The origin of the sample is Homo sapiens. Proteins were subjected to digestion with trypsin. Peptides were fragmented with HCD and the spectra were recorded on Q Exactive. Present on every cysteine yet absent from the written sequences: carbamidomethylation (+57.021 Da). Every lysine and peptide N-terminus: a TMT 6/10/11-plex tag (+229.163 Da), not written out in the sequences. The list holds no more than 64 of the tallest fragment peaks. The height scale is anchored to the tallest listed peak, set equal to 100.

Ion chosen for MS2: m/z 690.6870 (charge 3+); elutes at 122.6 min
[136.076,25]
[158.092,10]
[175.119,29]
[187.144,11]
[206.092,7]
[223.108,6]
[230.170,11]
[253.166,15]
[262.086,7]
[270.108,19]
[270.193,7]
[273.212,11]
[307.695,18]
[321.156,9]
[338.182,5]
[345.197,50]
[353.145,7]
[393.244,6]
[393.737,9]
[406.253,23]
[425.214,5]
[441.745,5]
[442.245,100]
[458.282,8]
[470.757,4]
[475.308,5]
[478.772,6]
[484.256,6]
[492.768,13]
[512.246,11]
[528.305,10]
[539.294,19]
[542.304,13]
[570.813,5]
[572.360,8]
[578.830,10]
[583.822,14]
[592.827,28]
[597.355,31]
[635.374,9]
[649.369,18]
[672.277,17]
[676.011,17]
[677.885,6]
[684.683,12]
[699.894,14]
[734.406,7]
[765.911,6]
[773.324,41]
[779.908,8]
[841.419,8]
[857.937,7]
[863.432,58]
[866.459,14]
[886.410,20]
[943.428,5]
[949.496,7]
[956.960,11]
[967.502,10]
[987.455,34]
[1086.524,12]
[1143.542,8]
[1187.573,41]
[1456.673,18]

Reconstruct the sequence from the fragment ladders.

Precursor m/z 690.6870 at 3+ works out to 2069.039 Da neutral mass.

From the C-terminus, the y series, with water plus one proton (19.018) as its origin:
y1 175.119: +156.101 = R
y2 338.182: +163.063 = Y
y3 425.214: +87.032 = S
y4 512.246: +87.032 = S
y5 672.277: +160.031 = C(+57.02)
y6 773.324: +101.047 = T
y7 886.410: +113.086 = L/I
y8 987.455: +101.045 = T
y9 1086.524: +99.069 = V
y10 1187.573: +101.049 = T
y 1456.673: +269.100 = a gap, left open
MH+ - last y ion: 613.37 = a gap, left open

b ladder, read from the N-terminal end, beginning with a proton (1.007):
b1 345.197: +344.190 = D with the terminal +229.16
b2 458.282: +113.085 = L/I

Between the cleavages of b 458.282 and y 1456.673, by the precursor mass: 156.10 = R

Together the steps give DLR[269.100 Da]TVTLTCSSYR, with each open stretch written as its mass. Each L may be isoleucine.

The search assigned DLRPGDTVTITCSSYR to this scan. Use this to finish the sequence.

269.100 = PGD (calculated 269.101)
Its calculated mass is 2069.041 Da, and the precursor gives 2069.039.

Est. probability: 99%
Ions assigned: 442.245 -> b(6)++, 863.432 -> y(15)++, 345.197 -> b(1), 1187.573 -> y(10), 773.324 -> y(6), 987.455 -> y(8), 597.355 -> b(3)-NH3, 175.119 -> y(1), 592.827 -> b(9)++, 136.076 -> imm(Y), 886.410 -> y(7), 270.108 -> int. PGD, 307.695 -> b(3)++, 649.369 -> b(10)++, 1456.673 -> y(13), 672.277 -> y(5), 866.459 -> b(6)-NH3, 583.822 -> b(9)-H2O++, 699.894 -> b(11)++, 492.768 -> b(7)++, 542.304 -> b(8)++, 1086.524 -> y(9), 684.683 -> parent-H2O+++, 230.170 -> cleaved tag, 512.246 -> y(4), 967.502 -> b(7)-NH3, 158.092 -> y(1)-NH3, 321.156 -> y(2)-NH3, 458.282 -> b(2), 779.908 -> b(12)++, 262.086 -> int. TC, 857.937 -> b(14)-H2O++, 270.193 -> int. LR, 484.256 -> b(7)-NH3++, 338.182 -> y(2), 425.214 -> y(3)